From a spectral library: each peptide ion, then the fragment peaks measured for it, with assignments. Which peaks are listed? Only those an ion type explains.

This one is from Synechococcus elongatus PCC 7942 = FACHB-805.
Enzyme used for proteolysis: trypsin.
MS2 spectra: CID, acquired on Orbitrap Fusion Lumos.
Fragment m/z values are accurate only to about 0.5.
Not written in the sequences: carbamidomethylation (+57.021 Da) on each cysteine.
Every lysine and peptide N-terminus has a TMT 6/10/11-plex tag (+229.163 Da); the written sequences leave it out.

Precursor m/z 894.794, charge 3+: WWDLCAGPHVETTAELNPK
- (376.35 : 0.191) [y1]
- (473.34 : 0.887) [y2]
- (474.32 : 0.176) [y2 isotope]
- (587.39 : 0.359) [y3]
- (588.43 : 0.091) [y3 isotope]
- (677.03 : 0.781) [b9++]
- (700.48 : 0.345) [y4]
- (701.57 : 0.123) [y4 isotope]
- (717.38 : 0.484) [b3]
- (718.33 : 0.174) [b3 isotope]
- (726.60 : 0.397) [b10++]
- (791.14 : 0.698) [b11++]
- (811.56 : 0.116) [y13++ or y5-H2O]
- (829.53 : 0.279) [y5]
- (832.63 : 0.251) [b12-H2O++]
- (841.52 : 0.292) [b12++]
- (900.54 : 0.088) [y6]
- (918.70 : 0.272) [b14-H2O++ or y15-NH3++]
- (927.34 : 0.102) [y15++ or b14++]
- (992.15 : 1.000) [b15++]
- (1001.56 : 0.198) [y7]
- (1002.62 : 0.098) [y7 isotope]
- (1048.76 : 0.592) [b16++]
- (1061.53 : 0.110) [b6]
- (1102.61 : 0.208) [y8]
- (1103.65 : 0.103) [y8 isotope]
- (1105.76 : 0.767) [b17++]
- (1118.53 : 0.157) [b7]
- (1119.51 : 0.101) [b7 isotope]
- (1231.65 : 0.297) [y9]
- (1232.65 : 0.143) [y9 isotope]
- (1330.70 : 0.088) [y10]
Reliability: firm

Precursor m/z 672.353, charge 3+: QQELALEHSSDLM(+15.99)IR
- (548.45 : 0.293) [y4]
- (590.02 : 0.571) [b8++]
- (633.61 : 0.444) [b9++]
- (644.67 : 1.000) [y11++]
- (663.45 : 0.848) [y5]
- (734.63 : 0.585) [b11++]
- (750.46 : 0.254) [y6]
- (799.59 : 0.481) [b5]
- (837.41 : 0.503) [y7]
- (912.56 : 0.361) [b6]
- (1041.65 : 0.595) [b7]
- (1042.64 : 0.305) [b7 isotope]
Reliability: firm

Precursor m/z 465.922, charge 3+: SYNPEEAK
- (346.26 : 0.079) [b4++]
- (376.38 : 0.407) [y1]
- (377.38 : 0.071) [y1 isotope]
- (402.08 : 0.287) [y5++ or b5-H2O++]
- (410.94 : 1.000) [b5++]
- (447.43 : 0.488) [y2]
- (448.42 : 0.166) [y2 isotope]
- (475.44 : 0.553) [b6++]
- (510.99 : 0.531) [b7++]
- (540.61 : 0.053) [y7++]
- (558.44 : 0.044) [y3-H2O]
- (576.45 : 0.478) [y3]
- (577.45 : 0.122) [y3 isotope]
- (594.40 : 0.383) [b3]
- (595.41 : 0.107) [b3 isotope]
- (820.48 : 0.079) [b5]
Reliability: firm